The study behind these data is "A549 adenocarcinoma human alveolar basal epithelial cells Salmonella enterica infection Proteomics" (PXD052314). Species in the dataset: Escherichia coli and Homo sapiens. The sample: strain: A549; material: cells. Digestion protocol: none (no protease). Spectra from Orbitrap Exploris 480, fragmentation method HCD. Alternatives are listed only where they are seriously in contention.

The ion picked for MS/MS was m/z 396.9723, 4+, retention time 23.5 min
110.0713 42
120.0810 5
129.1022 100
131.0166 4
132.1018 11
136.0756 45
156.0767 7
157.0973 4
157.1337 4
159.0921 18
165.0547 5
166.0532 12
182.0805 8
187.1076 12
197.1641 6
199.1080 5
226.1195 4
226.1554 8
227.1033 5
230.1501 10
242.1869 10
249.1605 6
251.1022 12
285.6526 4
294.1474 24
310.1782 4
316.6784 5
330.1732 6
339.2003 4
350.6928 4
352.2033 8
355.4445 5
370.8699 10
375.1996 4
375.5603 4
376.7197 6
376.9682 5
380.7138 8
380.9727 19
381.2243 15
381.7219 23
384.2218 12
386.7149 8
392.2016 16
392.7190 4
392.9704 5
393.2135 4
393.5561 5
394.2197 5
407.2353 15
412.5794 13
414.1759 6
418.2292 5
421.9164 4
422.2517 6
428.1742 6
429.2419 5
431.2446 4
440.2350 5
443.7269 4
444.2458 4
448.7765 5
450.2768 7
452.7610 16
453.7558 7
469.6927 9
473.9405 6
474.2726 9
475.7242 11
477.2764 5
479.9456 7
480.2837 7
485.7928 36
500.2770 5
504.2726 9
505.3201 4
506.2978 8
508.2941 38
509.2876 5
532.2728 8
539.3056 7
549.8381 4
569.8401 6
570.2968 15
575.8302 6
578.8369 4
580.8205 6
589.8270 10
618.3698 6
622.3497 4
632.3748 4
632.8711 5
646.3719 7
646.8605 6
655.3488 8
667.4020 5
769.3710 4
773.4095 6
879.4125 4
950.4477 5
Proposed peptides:
1) NRRYLSPKYIKM(ox), probability 99%
Precursor error: -0.3 ppm
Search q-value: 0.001
From protein: Eukaryotic initiation factor 4A-I (EIF4A1, P60842)
Residues: 167-178
Neutral mass: 1583.860 Da
Marked peaks: immonium Y at 136.0756, y1 at 166.0532, y2-CH4SO at 230.1501, y4++ at 285.6526, y2 at 294.1474, b8+++ at 339.2003, b5++ at 352.2033, p-CH4SO++++ at 380.9727, p-CH4SO++++ iso1 at 381.2243, b6-H2O++ at 386.7149, p-NH3++++ at 392.7190, p-NH3++++ iso1 at 392.9704, b9+++ at 393.5561, y3 at 407.2353, b10+++ at 431.2446, b7++ at 444.2458, b11+++ at 473.9405, b11+++ iso1 at 474.2726, y4-CH4SO at 506.2978, b8++ at 508.2941, y4 at 570.2968, b9-H2O++ at 580.8205, b9++ at 589.8270, b10++ at 646.3719, b6-NH3 at 773.4095